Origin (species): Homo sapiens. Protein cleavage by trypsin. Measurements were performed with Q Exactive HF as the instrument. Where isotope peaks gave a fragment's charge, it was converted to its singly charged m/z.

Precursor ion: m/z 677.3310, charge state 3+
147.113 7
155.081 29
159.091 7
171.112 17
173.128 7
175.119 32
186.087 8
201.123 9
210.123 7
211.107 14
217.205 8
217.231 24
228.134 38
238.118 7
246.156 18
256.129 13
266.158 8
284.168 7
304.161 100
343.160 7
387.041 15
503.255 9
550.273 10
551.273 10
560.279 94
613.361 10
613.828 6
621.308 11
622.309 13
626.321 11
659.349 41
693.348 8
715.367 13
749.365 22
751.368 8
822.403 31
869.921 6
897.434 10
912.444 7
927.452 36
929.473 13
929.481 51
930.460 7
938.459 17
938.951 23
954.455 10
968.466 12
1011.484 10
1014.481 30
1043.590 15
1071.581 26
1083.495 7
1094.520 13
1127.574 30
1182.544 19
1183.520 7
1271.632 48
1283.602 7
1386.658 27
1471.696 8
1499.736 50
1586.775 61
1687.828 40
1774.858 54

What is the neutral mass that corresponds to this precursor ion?
Subtract 1.00728 from the m/z and multiply the result by 3: 2028.971 Da.

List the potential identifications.
GPTSTSIDNIDGTPVRDER - confident, 99%

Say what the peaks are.
155.081 (b2), 173.128 (internal-SI-CO), 175.119 (y1), 201.123 (internal-SI), 228.134 (a3), 238.118 (b3-H2O), 256.129 (b3), 304.161 (y2), 343.160 (b4), 912.444 (y8-NH3), 929.481 (y8), 938.459 (y17²⁺), 968.466 (b10-H2O), 1083.495 (b11-H2O), 1271.632 (y11), 1386.658 (y12), 1499.736 (y13), 1586.775 (y14), 1687.828 (y15), 1774.858 (y16)

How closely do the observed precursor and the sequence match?
Compared with the calculated m/z (677.3310), the error amounts to 0.0 ppm.

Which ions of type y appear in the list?
y1, y2, y8, y11, y12, y13, y14, y15, y16 and y17.

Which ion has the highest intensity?
The peak at m/z 304.161 belongs to y2, i.e. the last 2 residues (ER), charge 1+.